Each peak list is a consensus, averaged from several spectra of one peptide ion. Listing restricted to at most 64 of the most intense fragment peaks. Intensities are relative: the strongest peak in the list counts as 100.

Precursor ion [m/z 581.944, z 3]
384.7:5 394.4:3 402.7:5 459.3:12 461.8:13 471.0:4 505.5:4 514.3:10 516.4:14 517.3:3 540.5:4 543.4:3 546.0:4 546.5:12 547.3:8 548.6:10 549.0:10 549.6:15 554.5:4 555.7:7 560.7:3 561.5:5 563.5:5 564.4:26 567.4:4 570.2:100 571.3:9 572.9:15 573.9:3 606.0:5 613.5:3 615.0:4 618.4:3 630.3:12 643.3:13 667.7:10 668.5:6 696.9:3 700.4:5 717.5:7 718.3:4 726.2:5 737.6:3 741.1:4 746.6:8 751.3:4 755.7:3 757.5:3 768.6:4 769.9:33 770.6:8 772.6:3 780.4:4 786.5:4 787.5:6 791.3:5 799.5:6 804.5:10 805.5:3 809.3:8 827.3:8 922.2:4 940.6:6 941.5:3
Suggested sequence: FSVNDYTLSSNGPQSK
Confidence: 99%
Also possible: none found
Mods: none
Theoretical neutral mass: 1742.8111 Da
Share of listed intensity explained: 24%
Protein match: 2-isopropylmalate synthase (leu3, O59736)
Location: 464-479
Protein's organism: Schizosaccharomyces pombe
Order not shown by the fragments: F1-T7, P13-K16
Peak annotations: 516.4 y5, 461.8 b8-H2O++, 643.3 b12++, 459.3 y4, 630.3 y6, 514.3 b9++, 804.5 y8, 549.0 b10-H2O++, 746.6 y14-H2O++, 827.3 b7, 717.5 y7, 940.6 b8, 805.5 y8 isotope, 517.3 y5 isotope, 941.5 b8 isotope

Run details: The sample under study is from Schizosaccharomyces pombe. Fragmentation type: CID. The fragment scans are low resolution (about ±0.5 m/z).